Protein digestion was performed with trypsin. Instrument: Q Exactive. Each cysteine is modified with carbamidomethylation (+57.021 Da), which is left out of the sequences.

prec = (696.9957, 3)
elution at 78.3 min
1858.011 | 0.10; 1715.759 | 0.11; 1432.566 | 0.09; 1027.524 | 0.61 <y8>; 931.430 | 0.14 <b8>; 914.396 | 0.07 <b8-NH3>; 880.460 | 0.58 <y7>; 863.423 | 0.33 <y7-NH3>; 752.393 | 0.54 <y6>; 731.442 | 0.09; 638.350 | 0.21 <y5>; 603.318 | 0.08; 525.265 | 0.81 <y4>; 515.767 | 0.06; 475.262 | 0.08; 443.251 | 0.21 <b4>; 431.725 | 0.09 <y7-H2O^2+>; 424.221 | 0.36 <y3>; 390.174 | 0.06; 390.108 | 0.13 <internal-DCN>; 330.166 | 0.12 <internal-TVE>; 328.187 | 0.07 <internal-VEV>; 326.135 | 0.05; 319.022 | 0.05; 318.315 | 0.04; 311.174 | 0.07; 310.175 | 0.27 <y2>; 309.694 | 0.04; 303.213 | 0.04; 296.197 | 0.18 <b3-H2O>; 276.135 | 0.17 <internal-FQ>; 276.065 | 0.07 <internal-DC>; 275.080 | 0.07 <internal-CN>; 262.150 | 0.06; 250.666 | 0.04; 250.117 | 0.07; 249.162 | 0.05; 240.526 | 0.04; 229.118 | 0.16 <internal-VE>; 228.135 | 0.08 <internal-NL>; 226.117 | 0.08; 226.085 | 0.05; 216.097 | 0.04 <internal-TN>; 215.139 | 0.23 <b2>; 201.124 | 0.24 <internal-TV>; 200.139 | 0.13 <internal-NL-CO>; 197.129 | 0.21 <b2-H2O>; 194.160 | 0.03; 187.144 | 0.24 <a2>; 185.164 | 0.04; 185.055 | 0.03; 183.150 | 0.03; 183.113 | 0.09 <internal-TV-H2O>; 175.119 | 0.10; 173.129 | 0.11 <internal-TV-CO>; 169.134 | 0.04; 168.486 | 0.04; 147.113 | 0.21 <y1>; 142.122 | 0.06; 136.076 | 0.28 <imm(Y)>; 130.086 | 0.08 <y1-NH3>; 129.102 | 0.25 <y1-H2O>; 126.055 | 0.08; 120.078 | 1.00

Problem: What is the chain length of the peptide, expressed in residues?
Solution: Residues: 17.

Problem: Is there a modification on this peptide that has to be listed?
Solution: None.

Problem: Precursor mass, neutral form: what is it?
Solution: By the relation M = (m/z − 1.00728) × 3, M is 2087.965 Da.

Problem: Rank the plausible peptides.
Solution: LTVEVDCNMFQNLTNYK
Confidence in the match: high

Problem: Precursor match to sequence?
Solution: Error -0.2 ppm vs. calculated m/z 696.9958.

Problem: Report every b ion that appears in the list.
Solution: b2, b4 and b8.

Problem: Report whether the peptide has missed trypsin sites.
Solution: None present.

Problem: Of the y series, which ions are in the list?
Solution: y1, y2, y3, y4, y5, y6, y7 and y8.